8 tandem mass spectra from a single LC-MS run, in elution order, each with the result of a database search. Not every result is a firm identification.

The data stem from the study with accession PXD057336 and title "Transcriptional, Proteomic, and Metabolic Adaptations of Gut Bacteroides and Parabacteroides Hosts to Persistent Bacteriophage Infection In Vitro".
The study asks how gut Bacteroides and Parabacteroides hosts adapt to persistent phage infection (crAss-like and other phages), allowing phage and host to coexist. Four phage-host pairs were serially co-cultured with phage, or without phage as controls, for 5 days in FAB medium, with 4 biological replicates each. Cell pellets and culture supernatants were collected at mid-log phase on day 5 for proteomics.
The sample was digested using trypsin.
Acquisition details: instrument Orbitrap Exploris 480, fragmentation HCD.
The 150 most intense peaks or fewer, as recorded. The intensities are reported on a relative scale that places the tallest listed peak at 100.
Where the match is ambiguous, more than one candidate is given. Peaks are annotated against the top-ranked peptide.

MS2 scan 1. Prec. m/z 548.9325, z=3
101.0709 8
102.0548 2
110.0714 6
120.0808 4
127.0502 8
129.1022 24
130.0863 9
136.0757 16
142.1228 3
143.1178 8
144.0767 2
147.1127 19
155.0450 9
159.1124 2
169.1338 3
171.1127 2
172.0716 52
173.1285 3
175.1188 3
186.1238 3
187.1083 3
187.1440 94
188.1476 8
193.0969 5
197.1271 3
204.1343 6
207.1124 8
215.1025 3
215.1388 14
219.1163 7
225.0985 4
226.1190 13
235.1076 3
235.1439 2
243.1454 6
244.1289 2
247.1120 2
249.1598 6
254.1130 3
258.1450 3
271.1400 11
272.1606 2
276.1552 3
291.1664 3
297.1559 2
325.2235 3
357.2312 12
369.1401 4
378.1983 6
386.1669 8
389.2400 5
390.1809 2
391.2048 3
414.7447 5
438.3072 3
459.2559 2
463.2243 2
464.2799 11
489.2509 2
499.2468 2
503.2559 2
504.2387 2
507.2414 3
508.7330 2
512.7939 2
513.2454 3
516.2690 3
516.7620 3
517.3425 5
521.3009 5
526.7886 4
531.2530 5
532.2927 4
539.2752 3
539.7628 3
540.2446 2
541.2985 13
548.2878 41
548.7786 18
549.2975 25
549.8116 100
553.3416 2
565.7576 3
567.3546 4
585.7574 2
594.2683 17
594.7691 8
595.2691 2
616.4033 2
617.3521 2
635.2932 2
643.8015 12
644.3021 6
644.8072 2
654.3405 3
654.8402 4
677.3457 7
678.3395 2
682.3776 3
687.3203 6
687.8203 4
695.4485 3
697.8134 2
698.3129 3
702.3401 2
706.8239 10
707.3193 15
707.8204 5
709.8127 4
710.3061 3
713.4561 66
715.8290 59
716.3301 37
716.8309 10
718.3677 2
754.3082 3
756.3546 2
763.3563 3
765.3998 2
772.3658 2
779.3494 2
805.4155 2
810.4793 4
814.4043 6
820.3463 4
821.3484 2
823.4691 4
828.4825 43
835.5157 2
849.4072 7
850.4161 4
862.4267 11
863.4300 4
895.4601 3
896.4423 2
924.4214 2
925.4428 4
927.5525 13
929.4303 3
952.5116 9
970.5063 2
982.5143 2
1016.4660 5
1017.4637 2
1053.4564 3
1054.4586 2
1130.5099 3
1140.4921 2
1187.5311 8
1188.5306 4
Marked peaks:
- 147.1127: y1 +K
- 204.1343: y2 +G
- 291.1664: y3 +S
- 378.1983: y4 +S
- 507.2414: y5 +E
- 677.3457: y7 +GL
- 814.4043: y8 +H
- 929.4303: y9 +D
- 1016.4660: y10 +S
- 508.7330: y10++
- 1130.5099: y11 +N
- 565.7576: y11++
- 1187.5311: y12 +G
- 594.2683: y12++
- 643.8015: y13++ +V
- 687.3203: y14++ +S
- 715.8290: y15++ +G
- 772.3658: y16++ +I
- 215.1388: b2 +TI
- 272.1606: b3 +G
- 129.1022: y1-H2O
- 130.0863: y1-NH3
- 186.1238: y2-H2O
- 187.1083: y2-NH3
- 585.7574: y12-NH3++
- 635.2932: y13-NH3++
- 706.8239: y15-H2O++
- 707.3193: y15-NH3++
- 197.1271: b2-H2O
- 187.1440: a2
- 226.1190: GSV-H2O internal
- 244.1289: GSV internal
- 258.1450: IGS internal
- 271.1400: VGN internal
- 102.0548: imm(E)
- 110.0714: imm(H)
- 188.1476: a2 iso1
- 594.7691: y12++ iso1
- 595.2691: y12++ iso2
- 644.3021: y13++ iso1
- 644.8072: y13++ iso2
- 687.8203: y14++ iso1
- 707.8204: y15-NH3++ iso1
- 716.3301: y15++ iso1
- 716.8309: y15++ iso2
- 1017.4637: y10 iso1
- 1188.5306: y12 iso1
ID: TIGSVGNSDHGLESSGK - 0.99
Cleavages seen: 15 of 16
Neutral mass: 1643.776 Da
Specificity: one end was not made by the enzyme

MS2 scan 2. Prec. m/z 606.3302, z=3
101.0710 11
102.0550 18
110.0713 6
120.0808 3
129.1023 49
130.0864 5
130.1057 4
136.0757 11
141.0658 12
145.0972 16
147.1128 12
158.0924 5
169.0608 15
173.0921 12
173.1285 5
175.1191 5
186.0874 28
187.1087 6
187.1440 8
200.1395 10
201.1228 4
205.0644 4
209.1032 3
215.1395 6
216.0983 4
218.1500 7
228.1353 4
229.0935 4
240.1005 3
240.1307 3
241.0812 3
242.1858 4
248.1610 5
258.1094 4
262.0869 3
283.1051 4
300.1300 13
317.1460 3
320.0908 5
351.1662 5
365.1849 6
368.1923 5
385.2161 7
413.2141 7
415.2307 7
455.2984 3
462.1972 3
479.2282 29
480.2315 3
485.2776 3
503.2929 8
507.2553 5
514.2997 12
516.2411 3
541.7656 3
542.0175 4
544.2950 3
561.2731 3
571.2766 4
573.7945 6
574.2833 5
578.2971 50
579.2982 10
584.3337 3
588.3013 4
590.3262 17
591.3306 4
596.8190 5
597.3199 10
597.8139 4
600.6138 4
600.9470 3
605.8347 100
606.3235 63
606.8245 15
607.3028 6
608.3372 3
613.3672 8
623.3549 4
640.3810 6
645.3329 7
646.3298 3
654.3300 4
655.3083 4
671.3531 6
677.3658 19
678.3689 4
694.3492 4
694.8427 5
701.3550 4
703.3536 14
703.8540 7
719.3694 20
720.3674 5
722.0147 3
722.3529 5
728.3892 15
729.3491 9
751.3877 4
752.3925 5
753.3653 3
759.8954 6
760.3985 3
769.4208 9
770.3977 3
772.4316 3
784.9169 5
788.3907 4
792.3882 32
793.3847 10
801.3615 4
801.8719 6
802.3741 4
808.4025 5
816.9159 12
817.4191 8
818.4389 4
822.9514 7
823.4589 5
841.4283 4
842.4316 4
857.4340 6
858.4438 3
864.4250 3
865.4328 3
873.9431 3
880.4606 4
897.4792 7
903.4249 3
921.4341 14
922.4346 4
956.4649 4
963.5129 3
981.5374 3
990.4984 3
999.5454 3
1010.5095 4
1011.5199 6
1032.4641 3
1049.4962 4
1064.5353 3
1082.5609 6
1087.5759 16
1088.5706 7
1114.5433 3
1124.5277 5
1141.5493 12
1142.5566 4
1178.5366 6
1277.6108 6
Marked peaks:
- 175.1191: y1 +R
- 503.2929: y5
- 590.3262: y6 +S
- 719.3694: y7 +E
- 818.4389: y8 +V
- 1087.5759: y11 +PAT
- 544.2950: y11++
- 608.3372: y12++ +K
- 772.4316: y15++ +NTL
- 822.9514: y16++ +T
- 173.0921: b2 +TA
- 999.5454: b10
- 158.0924: y1-NH3
- 701.3550: y7-H2O
- 981.5374: b10-H2O
- 145.0972: a2
- 102.0550: imm(E)
- 591.3306: y6 iso1
- 720.3674: y7 iso1
- 823.4589: y16++ iso1
- 1088.5706: y11 iso1
ID: TATNTLKPATVESGATVR - 0.90
Cleavages seen: 9 of 17
Neutral mass: 1815.969 Da
Specificity: one end was not made by the enzyme

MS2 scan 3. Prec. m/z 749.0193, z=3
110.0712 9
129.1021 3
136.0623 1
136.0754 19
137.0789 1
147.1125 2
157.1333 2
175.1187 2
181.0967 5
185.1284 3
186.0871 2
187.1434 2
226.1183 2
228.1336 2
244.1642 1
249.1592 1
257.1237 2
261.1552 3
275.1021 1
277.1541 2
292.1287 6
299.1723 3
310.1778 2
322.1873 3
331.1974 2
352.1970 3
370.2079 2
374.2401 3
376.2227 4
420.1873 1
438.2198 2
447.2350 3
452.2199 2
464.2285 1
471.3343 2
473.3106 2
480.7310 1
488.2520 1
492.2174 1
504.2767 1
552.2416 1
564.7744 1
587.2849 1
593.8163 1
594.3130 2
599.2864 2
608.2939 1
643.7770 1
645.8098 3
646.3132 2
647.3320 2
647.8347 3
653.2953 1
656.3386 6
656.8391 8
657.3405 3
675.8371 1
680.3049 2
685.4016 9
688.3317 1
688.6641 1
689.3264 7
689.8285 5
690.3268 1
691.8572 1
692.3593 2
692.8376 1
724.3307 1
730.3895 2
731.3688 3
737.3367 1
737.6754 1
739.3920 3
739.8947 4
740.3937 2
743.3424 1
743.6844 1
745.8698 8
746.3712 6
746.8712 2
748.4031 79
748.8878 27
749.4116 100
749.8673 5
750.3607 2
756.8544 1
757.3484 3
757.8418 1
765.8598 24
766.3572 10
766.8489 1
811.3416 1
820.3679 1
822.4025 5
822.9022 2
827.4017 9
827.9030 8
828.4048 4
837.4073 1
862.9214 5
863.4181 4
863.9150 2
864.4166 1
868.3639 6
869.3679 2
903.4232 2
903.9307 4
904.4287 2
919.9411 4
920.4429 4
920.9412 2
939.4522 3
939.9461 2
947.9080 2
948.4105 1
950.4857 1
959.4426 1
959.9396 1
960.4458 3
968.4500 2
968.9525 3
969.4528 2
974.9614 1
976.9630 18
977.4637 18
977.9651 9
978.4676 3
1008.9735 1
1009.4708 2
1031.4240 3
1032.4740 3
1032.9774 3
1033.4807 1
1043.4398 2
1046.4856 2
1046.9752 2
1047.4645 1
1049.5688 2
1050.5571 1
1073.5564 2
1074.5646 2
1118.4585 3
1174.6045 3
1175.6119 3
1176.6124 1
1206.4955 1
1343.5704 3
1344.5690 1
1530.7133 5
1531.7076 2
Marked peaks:
- 175.1187: y1 +R
- 452.2199: y3 +YN
- 645.8098: y10++
- 689.3264: y11++ +S
- 745.8698: y12++ +L
- 827.4017: y13++ +Y
- 862.9214: y14++ +A
- 919.9411: y15++ +N
- 976.9630: y16++ +N
- 292.1287: b2 +YQ
- 968.4500: y16-NH3++
- 1032.4740: y17-NH3++
- 275.1021: b2-NH3
- 136.0754: imm(Y)
- 137.0789: imm(Y) iso1
- 646.3132: y10++ iso1
- 689.8285: y11++ iso1
- 690.3268: y11++ iso2
- 746.3712: y12++ iso1
- 746.8712: y12++ iso2
- 827.9030: y13++ iso1
- 828.4048: y13++ iso2
- 863.4181: y14++ iso1
- 863.9150: y14++ iso2
- 864.4166: y14++ iso3
- 920.4429: y15++ iso1
- 920.9412: y15++ iso2
- 968.9525: y16-NH3++ iso1
- 969.4528: y16-NH3++ iso2
- 977.4637: y16++ iso1
- 977.9651: y16++ iso2
- 978.4676: y16++ iso3
- 1032.9774: y17-NH3++ iso1
- 1033.4807: y17-NH3++ iso2
ID: YQNNAYLSPERAQQEYNR isolated at M+1 - 0.99
Cleavages seen: 9 of 17
Neutral mass: 2244.036 Da (M+1 peak)

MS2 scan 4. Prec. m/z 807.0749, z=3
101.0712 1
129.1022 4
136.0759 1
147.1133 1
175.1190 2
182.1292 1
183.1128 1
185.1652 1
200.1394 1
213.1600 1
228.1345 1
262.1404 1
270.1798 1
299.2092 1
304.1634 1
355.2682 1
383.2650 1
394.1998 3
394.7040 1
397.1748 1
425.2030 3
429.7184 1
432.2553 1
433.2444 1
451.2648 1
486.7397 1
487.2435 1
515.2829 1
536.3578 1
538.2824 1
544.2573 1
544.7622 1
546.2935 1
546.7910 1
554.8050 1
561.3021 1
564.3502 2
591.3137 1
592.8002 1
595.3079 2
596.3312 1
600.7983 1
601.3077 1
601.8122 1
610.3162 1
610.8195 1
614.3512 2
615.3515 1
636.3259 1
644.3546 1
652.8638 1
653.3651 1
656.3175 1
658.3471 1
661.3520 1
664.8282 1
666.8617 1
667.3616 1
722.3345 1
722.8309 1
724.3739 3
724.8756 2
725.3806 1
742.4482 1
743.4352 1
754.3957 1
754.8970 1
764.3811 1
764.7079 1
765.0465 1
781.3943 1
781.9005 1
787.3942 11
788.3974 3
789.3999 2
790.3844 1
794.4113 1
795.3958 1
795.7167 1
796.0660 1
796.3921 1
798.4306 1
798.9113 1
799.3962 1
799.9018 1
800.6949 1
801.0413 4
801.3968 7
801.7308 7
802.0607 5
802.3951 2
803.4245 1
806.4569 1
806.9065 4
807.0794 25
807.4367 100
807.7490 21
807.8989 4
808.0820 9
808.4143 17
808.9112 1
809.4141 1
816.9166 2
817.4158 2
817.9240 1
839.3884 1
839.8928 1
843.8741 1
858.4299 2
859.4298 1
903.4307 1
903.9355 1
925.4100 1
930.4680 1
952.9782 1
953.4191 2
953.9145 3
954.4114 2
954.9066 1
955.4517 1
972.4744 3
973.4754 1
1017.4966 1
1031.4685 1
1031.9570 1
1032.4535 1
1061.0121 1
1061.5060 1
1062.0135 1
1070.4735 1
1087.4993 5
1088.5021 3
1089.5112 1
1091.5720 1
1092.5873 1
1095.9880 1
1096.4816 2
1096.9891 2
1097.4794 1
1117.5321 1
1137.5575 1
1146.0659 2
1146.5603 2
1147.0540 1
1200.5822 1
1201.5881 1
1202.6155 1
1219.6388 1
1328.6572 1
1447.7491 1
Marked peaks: none
ID: unassigned
Neutral mass: 2418.203 Da

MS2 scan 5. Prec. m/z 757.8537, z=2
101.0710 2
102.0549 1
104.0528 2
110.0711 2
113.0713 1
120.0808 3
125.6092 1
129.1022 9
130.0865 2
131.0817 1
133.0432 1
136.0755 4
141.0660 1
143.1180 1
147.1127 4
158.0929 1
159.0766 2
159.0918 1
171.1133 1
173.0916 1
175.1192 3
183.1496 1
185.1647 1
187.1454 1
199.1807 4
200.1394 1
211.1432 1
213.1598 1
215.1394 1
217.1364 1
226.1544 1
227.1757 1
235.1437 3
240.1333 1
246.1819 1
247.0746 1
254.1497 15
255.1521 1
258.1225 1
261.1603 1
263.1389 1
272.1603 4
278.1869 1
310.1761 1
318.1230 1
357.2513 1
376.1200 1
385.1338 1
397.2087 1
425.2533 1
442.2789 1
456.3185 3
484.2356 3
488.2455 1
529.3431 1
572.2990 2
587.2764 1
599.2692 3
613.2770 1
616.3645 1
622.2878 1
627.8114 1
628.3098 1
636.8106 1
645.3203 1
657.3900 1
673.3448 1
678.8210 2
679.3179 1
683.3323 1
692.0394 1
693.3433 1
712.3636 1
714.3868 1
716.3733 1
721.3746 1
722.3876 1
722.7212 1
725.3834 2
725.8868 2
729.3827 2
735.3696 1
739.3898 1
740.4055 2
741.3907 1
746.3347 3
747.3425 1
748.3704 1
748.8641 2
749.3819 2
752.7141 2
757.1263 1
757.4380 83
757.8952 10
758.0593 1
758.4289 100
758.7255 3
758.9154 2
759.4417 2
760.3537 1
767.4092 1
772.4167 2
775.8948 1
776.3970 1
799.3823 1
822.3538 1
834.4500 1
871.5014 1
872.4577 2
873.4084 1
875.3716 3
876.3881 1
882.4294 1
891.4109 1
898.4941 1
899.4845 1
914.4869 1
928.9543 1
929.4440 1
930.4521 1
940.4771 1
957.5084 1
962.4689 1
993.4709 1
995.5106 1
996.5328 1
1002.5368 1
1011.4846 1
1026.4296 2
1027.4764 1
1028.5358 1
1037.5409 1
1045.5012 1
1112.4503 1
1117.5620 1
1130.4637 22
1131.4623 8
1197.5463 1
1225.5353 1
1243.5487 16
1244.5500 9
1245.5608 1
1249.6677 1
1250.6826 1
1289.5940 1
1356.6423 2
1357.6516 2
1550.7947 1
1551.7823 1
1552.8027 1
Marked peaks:
- 147.1127: y1 +K
- 310.1761: y2 +Y
- 397.2087: y3 +S
- 484.2356: y4 +S
- 599.2692: y5 +D
- 746.3347: y6 +F
- 875.3716: y7 +E
- 1130.4637: y10 +D[Dehydrated]GT
- 1243.5487: y11 +I
- 1356.6423: y12 +L
- 678.8210: y12++
- 159.0766: b2 +GT
- 272.1603: b3 +L
- 129.1022: y1-H2O
- 130.0865: y1-NH3
- 1112.4503: y10-H2O
- 1225.5353: y11-H2O
- 613.2770: y11-H2O++
- 141.0660: b2-H2O
- 254.1497: b3-H2O
- 131.0817: a2
- 187.1454: TL-CO internal
- 199.1807: LI-CO internal
- 215.1394: TL internal
- 227.1757: LI internal
- 385.1338: D[Dehydrated]GTE internal
- 102.0549: imm(E)
- 120.0808: imm(F)
- 136.0755: imm(Y)
- 255.1521: b3-H2O iso1
- 679.3179: y12++ iso1
- 747.3425: y6 iso1
- 1131.4623: y10 iso1
- 1244.5500: y11 iso1
- 1245.5608: y11 iso2
- 1357.6516: y12 iso1
ID: GTLID[Dehydrated]GTEFDSSYK - 0.50; else GTLIDGT[Dehydrated]EFDSSYK - 0.35
The site of the modification is ambiguous.
Neutral mass: 1513.693 Da

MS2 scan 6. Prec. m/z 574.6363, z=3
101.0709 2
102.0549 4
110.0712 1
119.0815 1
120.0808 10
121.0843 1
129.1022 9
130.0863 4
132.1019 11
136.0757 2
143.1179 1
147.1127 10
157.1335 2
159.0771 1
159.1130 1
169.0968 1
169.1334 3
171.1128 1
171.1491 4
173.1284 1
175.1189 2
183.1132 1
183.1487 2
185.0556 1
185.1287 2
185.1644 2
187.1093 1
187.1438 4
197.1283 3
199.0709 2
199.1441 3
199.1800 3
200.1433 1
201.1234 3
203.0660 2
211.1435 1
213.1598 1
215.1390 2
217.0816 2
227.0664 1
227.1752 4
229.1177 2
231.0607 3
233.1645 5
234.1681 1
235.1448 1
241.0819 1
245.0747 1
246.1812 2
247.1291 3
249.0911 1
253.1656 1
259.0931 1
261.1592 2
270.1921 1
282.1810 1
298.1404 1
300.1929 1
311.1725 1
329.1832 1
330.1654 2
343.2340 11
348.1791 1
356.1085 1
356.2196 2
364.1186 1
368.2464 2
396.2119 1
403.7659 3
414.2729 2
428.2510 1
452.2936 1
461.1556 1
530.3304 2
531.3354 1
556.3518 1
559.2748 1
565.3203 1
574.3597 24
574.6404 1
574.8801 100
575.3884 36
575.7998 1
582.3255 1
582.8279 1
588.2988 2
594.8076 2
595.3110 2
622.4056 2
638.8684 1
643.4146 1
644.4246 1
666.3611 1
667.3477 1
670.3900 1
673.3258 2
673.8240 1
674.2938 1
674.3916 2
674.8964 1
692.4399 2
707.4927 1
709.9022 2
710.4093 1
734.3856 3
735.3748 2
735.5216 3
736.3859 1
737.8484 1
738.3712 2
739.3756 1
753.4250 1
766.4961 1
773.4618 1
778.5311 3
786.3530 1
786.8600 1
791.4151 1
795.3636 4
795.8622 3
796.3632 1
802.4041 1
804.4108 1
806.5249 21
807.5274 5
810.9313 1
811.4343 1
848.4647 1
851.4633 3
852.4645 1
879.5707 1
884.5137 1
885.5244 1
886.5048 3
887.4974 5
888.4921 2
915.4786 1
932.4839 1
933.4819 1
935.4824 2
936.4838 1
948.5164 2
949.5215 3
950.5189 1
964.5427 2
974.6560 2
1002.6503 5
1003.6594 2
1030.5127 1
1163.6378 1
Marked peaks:
- 147.1127: y1 +K
- 261.1592: y2 +N
- 667.3477: y5 +KDY
- 738.3712: y6 +A
- 851.4633: y7 +L
- 964.5427: y8 +I
- 1163.6378: y10 +AQ
- 582.3255: y10++
- 638.8684: y11++ +L
- 674.3916: y12++ +A
- 709.9022: y13++ +A
- 753.4250: y14++ +S
- 810.9313: y15++ +N[Deamidated]
- 217.0816: b2 +TN[Deamidated]
- 559.2748: b6
- 129.1022: y1-H2O
- 130.0863: y1-NH3
- 199.0709: b2-H2O
- 574.6404: precursor+++
- 101.0709: imm(Q)
- 136.0757: imm(Y)
- 582.8279: y10++ iso1
- 674.8964: y12++ iso1
- 710.4093: y13++ iso1
- 739.3756: y6 iso1
- 811.4343: y15++ iso1
- 852.4645: y7 iso1
ID: TN[Deamidated]SAALAQILAKDYNK - 0.90
Cleavages seen: 12 of 15
Neutral mass: 1720.887 Da

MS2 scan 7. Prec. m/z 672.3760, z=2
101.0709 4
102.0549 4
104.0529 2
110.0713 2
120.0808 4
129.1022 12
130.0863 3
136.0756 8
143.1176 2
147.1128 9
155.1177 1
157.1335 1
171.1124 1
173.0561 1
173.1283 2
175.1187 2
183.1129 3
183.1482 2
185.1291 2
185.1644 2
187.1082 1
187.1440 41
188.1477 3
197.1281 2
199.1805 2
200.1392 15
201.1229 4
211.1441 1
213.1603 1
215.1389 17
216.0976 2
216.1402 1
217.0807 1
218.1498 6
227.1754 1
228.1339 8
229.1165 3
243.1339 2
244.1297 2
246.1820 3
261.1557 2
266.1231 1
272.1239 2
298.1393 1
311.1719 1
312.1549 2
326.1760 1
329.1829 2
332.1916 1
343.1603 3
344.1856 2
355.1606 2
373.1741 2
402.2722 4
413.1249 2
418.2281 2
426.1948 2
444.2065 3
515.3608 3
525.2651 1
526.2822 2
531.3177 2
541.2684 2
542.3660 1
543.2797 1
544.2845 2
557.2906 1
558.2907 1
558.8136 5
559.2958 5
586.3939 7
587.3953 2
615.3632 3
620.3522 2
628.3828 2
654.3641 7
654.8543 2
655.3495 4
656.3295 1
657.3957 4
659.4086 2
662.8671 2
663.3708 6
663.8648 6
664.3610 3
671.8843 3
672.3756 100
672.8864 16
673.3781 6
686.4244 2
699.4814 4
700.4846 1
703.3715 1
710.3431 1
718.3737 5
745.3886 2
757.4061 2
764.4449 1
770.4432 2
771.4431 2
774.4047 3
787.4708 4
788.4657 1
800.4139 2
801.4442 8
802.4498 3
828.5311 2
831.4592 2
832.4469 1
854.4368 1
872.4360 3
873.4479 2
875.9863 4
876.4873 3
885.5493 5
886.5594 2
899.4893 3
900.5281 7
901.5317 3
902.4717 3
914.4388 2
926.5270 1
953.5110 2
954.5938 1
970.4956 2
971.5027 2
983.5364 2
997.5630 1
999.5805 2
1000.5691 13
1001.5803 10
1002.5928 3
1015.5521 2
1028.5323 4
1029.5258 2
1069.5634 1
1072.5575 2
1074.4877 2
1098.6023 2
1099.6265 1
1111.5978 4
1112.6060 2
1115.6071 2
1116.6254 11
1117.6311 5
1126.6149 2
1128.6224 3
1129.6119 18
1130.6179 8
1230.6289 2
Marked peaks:
- 147.1128: y1 +K
- 218.1498: y2 +A
- 418.2281: y4 +AE
- 531.3177: y5 +L
- 659.4086: y6 +K
- 787.4708: y7 +Q
- 1116.6254: y10 +DTI
- 558.8136: y10++
- 615.3632: y11++ +L
- 228.1339: b2 +NL
- 343.1603: b3 +D
- 444.2065: b4 +T
- 557.2906: b5 +I
- 926.5270: b8 +QKL
- 997.5630: b9 +A
- 1126.6149: b10 +E
- 129.1022: y1-H2O
- 130.0863: y1-NH3
- 201.1229: y2-NH3
- 329.1829: y3-H2O
- 770.4432: y7-NH3
- 1098.6023: y10-H2O
- 426.1948: b4-H2O
- 200.1392: a2
- 663.3708: precursor-H2O++
- 672.3756: precursor++
- 272.1239: AEA internal
- 101.0709: imm(Q)
- 102.0549: imm(E)
- 771.4431: y7-NH3 iso1
- 1117.6311: y10 iso1
ID: NLDTIQKLAEAK - 0.99
Cleavages seen: 11 of 11
Neutral mass: 1342.737 Da
Specificity: one end was not made by the enzyme

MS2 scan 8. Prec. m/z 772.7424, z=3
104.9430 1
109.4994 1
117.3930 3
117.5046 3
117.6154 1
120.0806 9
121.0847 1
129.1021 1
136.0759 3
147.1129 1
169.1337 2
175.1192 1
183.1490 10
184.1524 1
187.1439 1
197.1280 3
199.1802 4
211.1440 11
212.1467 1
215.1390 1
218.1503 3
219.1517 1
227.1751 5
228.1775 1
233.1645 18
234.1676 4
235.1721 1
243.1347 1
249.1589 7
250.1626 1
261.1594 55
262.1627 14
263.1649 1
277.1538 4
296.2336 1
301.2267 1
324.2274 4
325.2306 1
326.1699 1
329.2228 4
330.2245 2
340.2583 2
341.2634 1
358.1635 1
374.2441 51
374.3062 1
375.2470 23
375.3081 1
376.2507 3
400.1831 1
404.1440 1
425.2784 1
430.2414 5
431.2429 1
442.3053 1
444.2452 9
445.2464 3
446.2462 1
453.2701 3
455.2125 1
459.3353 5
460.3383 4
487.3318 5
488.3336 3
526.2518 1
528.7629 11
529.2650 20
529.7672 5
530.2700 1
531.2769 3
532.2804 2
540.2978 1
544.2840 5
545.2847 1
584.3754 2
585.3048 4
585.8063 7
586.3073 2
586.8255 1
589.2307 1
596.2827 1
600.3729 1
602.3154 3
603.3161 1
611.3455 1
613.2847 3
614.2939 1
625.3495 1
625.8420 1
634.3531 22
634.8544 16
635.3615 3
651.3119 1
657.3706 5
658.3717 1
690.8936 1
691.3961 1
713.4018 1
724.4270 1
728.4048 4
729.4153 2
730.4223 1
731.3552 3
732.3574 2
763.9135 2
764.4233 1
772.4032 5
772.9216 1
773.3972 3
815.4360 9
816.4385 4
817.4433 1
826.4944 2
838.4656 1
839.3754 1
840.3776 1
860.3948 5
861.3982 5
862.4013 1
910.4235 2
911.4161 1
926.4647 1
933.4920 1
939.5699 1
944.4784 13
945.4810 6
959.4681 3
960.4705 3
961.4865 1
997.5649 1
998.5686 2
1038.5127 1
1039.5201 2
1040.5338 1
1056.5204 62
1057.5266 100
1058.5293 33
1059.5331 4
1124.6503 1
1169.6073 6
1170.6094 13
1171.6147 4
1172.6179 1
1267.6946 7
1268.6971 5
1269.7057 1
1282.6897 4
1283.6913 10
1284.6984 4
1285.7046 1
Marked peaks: none
ID: unknown
Neutral mass: 2315.205 Da